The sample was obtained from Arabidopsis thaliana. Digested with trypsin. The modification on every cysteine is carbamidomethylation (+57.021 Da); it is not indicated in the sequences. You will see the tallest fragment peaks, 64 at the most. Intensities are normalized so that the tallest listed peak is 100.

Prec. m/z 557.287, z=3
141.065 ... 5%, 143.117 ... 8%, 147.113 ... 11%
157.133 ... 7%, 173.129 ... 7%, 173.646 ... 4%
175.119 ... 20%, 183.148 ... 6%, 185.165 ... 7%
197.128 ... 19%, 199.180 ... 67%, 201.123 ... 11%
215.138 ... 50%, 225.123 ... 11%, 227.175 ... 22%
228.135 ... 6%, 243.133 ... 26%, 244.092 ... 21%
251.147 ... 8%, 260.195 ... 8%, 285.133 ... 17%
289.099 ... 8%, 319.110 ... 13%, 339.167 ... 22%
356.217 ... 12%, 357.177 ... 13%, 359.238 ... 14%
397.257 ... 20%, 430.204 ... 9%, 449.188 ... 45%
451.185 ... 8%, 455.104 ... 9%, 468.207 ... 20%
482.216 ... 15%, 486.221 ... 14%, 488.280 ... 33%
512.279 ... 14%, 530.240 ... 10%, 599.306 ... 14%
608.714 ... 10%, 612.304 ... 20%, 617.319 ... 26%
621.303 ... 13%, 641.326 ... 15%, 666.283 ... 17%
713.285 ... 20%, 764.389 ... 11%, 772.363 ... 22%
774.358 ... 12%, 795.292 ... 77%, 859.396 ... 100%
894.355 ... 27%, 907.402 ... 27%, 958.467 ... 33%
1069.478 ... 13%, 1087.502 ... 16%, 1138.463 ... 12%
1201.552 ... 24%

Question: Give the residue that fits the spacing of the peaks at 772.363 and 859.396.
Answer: For a gap of 87.033, the match is serine (S), with residue mass 87.032.

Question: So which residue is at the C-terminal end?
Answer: It is lysine (K).

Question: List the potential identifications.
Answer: LLELNEVSMEDHIK
P(correct): 0.99

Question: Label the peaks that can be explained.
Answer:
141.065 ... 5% unassigned, 143.117 ... 8% unassigned, 147.113 ... 11% y1
157.133 ... 7% unassigned, 173.129 ... 7% unassigned, 173.646 ... 4% unassigned
175.119 ... 20% unassigned, 183.148 ... 6% unassigned, 185.165 ... 7% unassigned
197.128 ... 19% unassigned, 199.180 ... 67% a2, 201.123 ... 11% unassigned
215.138 ... 50% unassigned, 225.123 ... 11% unassigned, 227.175 ... 22% b2
228.135 ... 6% unassigned, 243.133 ... 26% unassigned, 244.092 ... 21% unassigned
251.147 ... 8% unassigned, 260.195 ... 8% y2, 285.133 ... 17% unassigned
289.099 ... 8% unassigned, 319.110 ... 13% unassigned, 339.167 ... 22% ELN-H2O internal
356.217 ... 12% b3, 357.177 ... 13% ELN internal, 359.238 ... 14% unassigned
397.257 ... 20% y3, 430.204 ... 9% y7++, 449.188 ... 45% unassigned
451.185 ... 8% unassigned, 455.104 ... 9% unassigned, 468.207 ... 20% unassigned
482.216 ... 15% unassigned, 486.221 ... 14% ELNE internal, 488.280 ... 33% unassigned
512.279 ... 14% y4, 530.240 ... 10% unassigned, 599.306 ... 14% unassigned
608.714 ... 10% unassigned, 612.304 ... 20% unassigned, 617.319 ... 26% unassigned
621.303 ... 13% unassigned, 641.326 ... 15% y5, 666.283 ... 17% unassigned
713.285 ... 20% unassigned, 764.389 ... 11% unassigned, 772.363 ... 22% y6
774.358 ... 12% unassigned, 795.292 ... 77% unassigned, 859.396 ... 100% y7
894.355 ... 27% unassigned, 907.402 ... 27% unassigned, 958.467 ... 33% y8
1069.478 ... 13% y9-H2O, 1087.502 ... 16% y9, 1138.463 ... 12% unassigned
1201.552 ... 24% y10

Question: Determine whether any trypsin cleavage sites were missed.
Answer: It has none.

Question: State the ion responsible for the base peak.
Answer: The signal at m/z 859.396 is annotated y7: the last 7 residues (SMEDHIK), charge 1+.

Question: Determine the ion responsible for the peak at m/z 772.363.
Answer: The signal at m/z 772.363 corresponds to y6, namely the last 6 residues (MEDHIK), charge 1+.

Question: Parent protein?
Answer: Poly [ADP-ribose] polymerase (AT9943_LOCUS14638, A0A7G2EWU6), residues 982 to 995; the same sequence is also encoded elsewhere (other genes: 5).